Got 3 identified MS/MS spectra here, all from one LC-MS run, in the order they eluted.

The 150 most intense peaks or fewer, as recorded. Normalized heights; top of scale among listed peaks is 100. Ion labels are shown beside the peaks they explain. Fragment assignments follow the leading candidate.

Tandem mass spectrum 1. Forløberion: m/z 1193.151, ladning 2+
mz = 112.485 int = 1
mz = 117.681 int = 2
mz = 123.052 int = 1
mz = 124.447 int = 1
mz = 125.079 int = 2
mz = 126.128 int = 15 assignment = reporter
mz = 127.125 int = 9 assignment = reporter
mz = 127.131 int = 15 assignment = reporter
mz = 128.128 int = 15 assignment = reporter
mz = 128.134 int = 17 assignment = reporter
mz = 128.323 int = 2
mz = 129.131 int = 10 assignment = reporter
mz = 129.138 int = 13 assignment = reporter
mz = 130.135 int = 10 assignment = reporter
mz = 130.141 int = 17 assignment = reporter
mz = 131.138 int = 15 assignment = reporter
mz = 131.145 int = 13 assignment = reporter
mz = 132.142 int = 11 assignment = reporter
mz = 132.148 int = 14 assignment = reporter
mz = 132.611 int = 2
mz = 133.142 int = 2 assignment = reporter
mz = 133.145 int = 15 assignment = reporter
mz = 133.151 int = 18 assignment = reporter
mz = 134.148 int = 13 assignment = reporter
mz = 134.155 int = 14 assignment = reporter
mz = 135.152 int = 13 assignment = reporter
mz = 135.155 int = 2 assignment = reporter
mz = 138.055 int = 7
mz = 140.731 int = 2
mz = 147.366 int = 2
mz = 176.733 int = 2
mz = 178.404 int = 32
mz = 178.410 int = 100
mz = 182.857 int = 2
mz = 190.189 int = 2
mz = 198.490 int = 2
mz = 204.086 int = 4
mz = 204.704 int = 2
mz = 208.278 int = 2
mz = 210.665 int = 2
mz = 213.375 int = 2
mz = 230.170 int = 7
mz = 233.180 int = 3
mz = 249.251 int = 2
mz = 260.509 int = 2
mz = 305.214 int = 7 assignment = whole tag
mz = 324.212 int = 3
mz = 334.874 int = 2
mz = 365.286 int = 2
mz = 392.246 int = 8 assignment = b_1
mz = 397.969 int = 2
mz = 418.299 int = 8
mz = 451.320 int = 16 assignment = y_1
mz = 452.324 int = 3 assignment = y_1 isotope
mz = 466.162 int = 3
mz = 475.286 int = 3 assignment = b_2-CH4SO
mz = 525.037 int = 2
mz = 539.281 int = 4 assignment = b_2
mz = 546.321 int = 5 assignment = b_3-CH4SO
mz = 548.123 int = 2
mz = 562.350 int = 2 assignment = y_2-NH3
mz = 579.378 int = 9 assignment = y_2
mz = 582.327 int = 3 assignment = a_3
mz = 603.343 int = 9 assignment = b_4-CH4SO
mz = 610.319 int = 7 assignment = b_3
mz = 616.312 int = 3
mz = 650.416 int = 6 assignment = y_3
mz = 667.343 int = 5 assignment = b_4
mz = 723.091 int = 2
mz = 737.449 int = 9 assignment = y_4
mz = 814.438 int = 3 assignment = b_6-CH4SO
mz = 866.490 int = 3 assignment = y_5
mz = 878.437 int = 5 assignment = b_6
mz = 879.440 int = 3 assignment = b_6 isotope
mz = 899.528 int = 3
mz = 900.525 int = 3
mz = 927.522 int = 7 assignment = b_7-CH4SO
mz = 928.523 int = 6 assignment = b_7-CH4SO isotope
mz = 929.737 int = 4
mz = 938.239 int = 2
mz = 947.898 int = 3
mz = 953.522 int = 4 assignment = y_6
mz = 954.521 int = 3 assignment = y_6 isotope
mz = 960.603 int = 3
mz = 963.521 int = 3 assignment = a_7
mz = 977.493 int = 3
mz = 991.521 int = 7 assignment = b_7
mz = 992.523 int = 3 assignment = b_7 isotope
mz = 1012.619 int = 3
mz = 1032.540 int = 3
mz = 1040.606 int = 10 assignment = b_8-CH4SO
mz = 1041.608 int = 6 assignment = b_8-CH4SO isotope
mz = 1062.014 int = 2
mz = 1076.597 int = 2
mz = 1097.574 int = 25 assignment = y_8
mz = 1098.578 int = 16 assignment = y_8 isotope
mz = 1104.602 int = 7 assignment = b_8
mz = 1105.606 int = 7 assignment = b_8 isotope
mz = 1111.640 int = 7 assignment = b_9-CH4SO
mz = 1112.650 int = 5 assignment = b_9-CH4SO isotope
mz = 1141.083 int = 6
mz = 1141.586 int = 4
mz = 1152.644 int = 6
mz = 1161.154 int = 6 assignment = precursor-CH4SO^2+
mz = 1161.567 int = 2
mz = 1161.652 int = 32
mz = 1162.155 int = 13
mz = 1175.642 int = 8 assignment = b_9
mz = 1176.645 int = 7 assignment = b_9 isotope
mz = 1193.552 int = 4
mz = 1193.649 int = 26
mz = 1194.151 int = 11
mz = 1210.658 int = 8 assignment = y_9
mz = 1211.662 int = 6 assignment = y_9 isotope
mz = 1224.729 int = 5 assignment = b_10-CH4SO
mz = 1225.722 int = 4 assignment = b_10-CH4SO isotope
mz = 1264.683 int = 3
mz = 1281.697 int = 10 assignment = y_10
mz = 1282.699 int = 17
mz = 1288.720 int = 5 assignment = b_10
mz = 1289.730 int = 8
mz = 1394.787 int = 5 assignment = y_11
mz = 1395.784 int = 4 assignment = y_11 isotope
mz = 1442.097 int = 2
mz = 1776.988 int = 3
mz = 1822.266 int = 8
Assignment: [+304.2071]-SM[+15.9949]AGPNLIAIGSSESAQK[+304.2071]
Probability correct: 0.99
Not ruled out: -

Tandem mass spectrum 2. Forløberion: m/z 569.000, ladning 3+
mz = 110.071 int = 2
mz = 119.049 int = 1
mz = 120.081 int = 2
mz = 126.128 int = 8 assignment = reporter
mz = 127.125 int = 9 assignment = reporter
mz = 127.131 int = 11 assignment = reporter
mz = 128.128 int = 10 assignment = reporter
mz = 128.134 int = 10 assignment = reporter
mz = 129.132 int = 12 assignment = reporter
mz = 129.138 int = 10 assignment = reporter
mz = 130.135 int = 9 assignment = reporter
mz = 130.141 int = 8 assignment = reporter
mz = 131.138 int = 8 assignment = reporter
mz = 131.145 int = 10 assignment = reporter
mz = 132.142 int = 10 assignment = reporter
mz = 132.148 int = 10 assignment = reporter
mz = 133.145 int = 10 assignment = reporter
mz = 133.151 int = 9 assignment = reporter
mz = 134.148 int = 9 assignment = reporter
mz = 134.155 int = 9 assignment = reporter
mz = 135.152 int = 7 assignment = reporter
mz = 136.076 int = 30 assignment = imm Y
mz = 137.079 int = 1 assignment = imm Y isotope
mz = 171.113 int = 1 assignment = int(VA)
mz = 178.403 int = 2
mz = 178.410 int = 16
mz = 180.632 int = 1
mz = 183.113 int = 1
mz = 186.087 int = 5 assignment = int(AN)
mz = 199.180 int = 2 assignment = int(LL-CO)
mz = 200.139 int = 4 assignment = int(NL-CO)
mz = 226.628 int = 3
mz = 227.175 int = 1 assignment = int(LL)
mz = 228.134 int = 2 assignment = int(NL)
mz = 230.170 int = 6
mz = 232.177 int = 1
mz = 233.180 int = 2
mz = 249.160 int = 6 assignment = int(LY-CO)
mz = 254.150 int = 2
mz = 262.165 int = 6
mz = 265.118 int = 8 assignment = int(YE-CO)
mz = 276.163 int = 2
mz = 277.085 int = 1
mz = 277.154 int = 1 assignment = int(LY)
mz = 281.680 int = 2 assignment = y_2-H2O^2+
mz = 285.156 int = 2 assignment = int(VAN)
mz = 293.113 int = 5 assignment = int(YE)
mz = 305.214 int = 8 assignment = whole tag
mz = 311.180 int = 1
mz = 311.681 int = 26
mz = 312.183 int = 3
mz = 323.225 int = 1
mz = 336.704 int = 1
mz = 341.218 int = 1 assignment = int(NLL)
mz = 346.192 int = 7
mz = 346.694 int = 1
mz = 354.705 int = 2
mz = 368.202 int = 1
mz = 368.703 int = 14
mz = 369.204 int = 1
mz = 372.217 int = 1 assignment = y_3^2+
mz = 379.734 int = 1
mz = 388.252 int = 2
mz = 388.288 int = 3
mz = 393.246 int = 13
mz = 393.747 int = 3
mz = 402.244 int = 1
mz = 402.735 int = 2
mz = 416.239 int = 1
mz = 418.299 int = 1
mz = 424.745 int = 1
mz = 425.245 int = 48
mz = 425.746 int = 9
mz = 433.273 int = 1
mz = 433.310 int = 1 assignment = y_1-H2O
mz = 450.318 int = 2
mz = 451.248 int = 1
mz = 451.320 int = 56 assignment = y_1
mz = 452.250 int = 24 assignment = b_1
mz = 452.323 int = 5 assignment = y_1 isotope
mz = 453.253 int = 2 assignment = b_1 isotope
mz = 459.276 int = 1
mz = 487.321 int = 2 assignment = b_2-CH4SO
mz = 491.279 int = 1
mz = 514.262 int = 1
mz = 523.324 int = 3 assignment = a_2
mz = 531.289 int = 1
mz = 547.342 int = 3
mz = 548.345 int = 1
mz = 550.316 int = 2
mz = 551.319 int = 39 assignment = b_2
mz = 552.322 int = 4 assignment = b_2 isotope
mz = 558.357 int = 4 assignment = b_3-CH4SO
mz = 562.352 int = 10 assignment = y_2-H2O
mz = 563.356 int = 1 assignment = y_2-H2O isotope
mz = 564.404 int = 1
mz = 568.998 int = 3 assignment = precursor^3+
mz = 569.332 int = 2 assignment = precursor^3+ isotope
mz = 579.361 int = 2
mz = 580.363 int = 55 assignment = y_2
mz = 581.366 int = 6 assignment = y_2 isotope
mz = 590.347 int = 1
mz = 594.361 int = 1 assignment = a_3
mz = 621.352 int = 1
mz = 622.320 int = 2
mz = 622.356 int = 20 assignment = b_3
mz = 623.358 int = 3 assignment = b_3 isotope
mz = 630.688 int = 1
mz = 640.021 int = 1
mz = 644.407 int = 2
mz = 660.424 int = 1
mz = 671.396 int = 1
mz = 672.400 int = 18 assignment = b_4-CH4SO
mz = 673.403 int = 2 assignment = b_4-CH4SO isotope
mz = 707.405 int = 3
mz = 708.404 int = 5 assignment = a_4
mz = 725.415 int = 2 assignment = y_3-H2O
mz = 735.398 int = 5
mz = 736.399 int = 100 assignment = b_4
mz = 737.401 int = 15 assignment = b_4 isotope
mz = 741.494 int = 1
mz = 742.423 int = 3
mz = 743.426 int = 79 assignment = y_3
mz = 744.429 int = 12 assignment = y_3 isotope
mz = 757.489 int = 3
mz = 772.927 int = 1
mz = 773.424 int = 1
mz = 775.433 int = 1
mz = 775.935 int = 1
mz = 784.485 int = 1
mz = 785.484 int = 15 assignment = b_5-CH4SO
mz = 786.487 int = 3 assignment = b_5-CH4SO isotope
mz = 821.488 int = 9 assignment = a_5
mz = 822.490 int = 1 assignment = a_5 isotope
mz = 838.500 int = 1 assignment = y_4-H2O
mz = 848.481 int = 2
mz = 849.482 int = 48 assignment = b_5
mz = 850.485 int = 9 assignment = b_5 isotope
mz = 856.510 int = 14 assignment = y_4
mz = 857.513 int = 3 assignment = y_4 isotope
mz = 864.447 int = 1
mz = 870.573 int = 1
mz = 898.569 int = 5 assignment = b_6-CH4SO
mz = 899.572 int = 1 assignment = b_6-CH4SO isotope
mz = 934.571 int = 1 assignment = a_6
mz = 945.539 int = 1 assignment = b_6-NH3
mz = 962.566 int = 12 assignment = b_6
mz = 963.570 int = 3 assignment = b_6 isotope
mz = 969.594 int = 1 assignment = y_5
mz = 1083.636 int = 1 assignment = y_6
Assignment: [+304.2071]-M[+15.9949]VANLLYEK[+304.2071]
Probability correct: 0.99
Not ruled out: -

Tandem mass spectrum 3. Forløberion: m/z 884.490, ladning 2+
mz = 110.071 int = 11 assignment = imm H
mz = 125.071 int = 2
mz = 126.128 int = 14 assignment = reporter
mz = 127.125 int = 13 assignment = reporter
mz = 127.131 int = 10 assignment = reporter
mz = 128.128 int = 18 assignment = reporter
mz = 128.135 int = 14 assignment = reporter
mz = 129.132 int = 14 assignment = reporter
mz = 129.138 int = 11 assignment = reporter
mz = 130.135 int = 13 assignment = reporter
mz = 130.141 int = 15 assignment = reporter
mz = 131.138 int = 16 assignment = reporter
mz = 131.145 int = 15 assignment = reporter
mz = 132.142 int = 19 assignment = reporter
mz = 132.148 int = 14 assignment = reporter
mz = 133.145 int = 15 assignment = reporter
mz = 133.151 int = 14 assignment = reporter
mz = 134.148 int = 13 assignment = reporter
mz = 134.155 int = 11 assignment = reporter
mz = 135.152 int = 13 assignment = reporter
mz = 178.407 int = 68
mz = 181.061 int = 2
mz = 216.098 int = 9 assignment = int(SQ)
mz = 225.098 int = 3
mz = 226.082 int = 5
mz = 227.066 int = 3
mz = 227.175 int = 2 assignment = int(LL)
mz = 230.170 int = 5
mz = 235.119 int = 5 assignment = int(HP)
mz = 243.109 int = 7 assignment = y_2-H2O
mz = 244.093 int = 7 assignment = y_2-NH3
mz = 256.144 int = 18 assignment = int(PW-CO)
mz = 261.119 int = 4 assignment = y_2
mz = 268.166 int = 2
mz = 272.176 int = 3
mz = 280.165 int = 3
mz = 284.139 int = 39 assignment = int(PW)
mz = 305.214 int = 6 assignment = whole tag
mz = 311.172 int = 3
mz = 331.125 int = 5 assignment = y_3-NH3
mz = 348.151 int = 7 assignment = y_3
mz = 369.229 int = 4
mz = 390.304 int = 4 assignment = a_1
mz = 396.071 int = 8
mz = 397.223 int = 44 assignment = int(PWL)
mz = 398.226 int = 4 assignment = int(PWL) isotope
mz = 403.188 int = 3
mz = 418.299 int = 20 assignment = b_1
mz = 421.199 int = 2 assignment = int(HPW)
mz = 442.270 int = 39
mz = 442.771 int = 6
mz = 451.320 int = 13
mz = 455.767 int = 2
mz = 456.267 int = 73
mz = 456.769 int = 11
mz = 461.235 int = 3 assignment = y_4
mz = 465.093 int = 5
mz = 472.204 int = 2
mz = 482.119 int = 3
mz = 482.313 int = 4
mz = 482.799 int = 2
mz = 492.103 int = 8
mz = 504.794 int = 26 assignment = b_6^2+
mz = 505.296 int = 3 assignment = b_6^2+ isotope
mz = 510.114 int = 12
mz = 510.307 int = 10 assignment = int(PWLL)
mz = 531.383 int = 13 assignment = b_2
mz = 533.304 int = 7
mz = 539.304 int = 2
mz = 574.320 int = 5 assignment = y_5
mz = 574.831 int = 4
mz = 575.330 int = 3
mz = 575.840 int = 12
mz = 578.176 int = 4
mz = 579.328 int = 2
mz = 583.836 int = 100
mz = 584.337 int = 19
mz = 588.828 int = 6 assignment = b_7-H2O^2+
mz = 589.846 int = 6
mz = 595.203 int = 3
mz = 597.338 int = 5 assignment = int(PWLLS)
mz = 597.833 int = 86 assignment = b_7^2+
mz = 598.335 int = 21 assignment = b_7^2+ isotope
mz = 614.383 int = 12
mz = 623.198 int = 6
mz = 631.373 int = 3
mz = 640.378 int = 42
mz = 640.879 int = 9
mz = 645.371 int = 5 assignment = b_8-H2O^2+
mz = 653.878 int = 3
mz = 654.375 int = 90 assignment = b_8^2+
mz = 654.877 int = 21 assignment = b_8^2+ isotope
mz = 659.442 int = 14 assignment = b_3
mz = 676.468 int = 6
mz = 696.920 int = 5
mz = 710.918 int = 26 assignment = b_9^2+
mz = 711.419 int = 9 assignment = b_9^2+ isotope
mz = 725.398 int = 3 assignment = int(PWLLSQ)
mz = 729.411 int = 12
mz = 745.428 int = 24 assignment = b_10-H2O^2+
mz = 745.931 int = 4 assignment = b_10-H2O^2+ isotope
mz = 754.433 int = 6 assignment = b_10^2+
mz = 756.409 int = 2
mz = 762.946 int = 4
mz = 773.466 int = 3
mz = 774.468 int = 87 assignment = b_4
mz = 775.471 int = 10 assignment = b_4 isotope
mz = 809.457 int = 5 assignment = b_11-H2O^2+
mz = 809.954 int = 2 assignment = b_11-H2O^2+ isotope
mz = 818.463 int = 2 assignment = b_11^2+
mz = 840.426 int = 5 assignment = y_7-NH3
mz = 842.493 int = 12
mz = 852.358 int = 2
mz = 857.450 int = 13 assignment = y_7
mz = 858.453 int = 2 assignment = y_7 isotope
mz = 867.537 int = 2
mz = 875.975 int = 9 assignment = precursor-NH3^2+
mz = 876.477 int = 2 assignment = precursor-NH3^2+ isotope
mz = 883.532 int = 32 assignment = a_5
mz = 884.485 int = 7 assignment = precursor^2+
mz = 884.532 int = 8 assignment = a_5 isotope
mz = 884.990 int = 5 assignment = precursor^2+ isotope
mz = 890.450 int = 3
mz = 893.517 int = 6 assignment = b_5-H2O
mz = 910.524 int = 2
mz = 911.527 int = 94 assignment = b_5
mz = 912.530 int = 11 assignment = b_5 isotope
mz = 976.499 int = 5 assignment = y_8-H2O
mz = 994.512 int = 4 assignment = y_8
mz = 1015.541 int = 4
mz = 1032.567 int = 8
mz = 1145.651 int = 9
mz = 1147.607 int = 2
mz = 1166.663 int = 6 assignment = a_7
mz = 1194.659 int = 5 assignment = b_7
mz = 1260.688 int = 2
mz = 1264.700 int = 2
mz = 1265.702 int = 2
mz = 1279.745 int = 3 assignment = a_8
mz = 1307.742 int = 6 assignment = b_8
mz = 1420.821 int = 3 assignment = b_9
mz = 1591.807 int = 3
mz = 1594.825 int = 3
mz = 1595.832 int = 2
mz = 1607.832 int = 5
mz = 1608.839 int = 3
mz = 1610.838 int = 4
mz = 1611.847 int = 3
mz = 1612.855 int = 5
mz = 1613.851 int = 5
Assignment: [+304.2071]-LLQDHPWLLSQN
Probability correct: 0.99
Not ruled out: -

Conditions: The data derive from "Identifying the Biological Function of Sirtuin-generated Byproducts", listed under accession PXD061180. Origin (species): Homo sapiens. Experimental condition: strain: HCT116; material: cell lysate; extract: soluble fraction after 48-58 °C heat gradient; multiplexed treatments: water control, O-acetyl-ADP-ribose, ADP-ribose, nicotinamide, NAD, AMP (1 mM each). The proteins had been digested by trypsin. The instrument in this experiment was Orbitrap Fusion Lumos; ions were fragmented by HCD.